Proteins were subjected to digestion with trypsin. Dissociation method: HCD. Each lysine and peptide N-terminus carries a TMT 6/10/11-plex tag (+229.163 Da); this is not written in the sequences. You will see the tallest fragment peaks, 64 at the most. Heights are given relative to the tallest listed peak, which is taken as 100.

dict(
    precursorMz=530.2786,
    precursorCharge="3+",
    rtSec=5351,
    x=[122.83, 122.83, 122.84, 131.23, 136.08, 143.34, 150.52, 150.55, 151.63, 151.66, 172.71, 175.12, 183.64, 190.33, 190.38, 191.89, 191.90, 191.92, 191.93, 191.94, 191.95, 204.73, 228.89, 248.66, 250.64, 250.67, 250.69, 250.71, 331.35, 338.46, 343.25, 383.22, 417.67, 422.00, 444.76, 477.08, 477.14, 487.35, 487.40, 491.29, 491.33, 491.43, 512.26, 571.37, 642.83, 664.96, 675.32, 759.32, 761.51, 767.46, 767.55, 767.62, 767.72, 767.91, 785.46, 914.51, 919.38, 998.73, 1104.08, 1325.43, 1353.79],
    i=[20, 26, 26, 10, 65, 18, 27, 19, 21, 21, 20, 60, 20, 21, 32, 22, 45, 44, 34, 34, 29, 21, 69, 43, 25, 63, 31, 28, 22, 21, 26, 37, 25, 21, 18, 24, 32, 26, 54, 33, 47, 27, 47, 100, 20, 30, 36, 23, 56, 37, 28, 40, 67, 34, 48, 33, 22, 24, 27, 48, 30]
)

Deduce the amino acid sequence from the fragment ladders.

With a charge of 3+, the precursor at m/z 530.2786 amounts to 1587.814 Da as a neutral molecule.

y series | from C-terminus | start H2O + H+ (19.018):
y1 175.12: +156.10 = R
y3 383.22: +208.10 = possibly A + H
y4 512.26: +129.04 = E
y5 675.32: +163.06 = Y
y7 919.38: +244.06 = possibly D + E
Intact peptide (MH+) less the final y ion: 669.44 = an unread stretch

b series, read from the N-terminus, beginning at a proton (1.007):
b1 343.25: +342.24 = L/I with the terminal +229.16
b3 571.37: +228.12 = possibly D + L/I, or E + V
b5 785.46: +214.09 = possibly D + V
b6 914.51: +129.05 = E

Joining the ladders at b 571.37 and y 919.38: 99.08 = V
Joining the ladders at b 785.46 and y 919.38: 115.01 = D

So far the sequence reads L[228.12 Da]VDEYE[208.10 Da]R, with masses in place of the unread parts. Mass does not tell L from I, so L stands for either.

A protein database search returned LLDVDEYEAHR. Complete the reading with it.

228.12 Da is LD, whose residues add up to 228.111.
208.10 Da is AH, whose residues add up to 208.096.
Total: 1587.810 Da calculated, 1587.814 Da from the precursor.

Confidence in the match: 99%
Labelled peaks: 136.08 = imm Y | 175.12 = y1 | 343.25 = b1 | 383.22 = y3 | 512.26 = y4 | 571.37 = b3 | 675.32 = y5 | 767.46 = b5-18 | 785.46 = b5 | 914.51 = b6 | 919.38 = y7